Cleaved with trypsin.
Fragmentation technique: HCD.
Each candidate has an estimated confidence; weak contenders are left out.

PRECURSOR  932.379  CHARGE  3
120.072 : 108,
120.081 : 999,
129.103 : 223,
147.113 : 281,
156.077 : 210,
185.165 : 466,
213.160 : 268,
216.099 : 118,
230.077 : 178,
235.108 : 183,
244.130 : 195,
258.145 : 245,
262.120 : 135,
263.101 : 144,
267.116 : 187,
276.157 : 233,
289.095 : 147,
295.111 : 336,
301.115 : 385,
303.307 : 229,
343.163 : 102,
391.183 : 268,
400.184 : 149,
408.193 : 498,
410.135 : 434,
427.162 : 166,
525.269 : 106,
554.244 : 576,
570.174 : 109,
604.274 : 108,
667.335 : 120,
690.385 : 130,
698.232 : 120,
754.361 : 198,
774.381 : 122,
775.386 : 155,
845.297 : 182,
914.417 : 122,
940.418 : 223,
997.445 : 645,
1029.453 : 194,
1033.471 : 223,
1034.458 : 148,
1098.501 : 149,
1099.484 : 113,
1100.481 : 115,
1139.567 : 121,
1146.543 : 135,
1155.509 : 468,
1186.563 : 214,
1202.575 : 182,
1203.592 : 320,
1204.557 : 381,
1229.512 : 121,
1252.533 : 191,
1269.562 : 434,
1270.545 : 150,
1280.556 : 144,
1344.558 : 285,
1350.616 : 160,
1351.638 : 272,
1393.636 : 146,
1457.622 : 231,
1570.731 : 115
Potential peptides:
  DFM[Oxidation]C[Carbamidomethyl]QFGDFTNFNGTGGESIYDEK: 99%
Chemical formula: C121H167N29O44S2
Calculated monoisotopic mass: 2794.1163 Da
Bonds covered: 16 of 23
Order not shown by the fragments: D1-F2, G7-F12, G17-E18
Fragment annotation: 120.081 = immonium F | 129.103 = y1-18 | 147.113 = y1 | 216.099 = int. TN | 235.108 = a2 | 258.145 = y2-18 | 262.120 = int. NF | 263.101 = b2 | 267.116 = int. FM[Oxidation]-28 | 276.157 = y2 | 289.095 = int. C[Carbamidomethyl]Q | 295.111 = int. FM[Oxidation] | 391.183 = y3 | 410.135 = b3 | 554.244 = y4 | 570.174 = b4 | 667.335 = y5 | 698.232 = b5 | 754.361 = y6 | 845.297 = b6 | 940.418 = y8 | 997.445 = y9 | 1098.501 = y10 | 1155.509 = y11 | 1252.533 = y12-17 | 1269.562 = y12